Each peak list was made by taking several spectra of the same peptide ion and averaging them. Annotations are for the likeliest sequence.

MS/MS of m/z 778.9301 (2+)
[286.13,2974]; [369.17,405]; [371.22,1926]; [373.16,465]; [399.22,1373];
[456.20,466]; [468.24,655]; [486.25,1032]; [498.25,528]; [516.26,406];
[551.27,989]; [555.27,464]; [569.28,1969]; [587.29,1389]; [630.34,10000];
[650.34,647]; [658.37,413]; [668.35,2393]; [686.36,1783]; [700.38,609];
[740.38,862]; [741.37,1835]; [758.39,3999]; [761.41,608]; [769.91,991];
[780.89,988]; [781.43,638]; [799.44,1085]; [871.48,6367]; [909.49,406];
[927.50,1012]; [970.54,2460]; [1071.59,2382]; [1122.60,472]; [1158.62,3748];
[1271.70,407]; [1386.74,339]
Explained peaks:
286.13: b3
371.22: a4
399.22: b4
468.24: b5-H2O
486.25: b5
516.26: y5-NH3
569.28: b6-H2O
587.29: b6
630.34: y6
658.37: a7
668.35: b7-H2O
686.36: b7
740.38: y7-H2O
741.37: y7-NH3
758.39: y7
769.91: prec-H2O 2+
781.43: b8-H2O
799.44: b8
871.48: y8
909.49: b9-H2O
927.50: b9
970.54: y9
1071.59: y10
1158.62: y11
1271.70: y12
1386.74: y13
Suggested sequence: VADISTVLQPGDTLK
Est. probability: 0.99
Alternative assignments: -
Modified residues: none
Chemical formula: C68H117N17O24
Theoretical neutral mass: 1555.8457 Da
Bond coverage: 8 of 14
Order taken from the database: V1-A2, P10-K15

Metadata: Sample species: Zea mays. Fragmentation used: CID.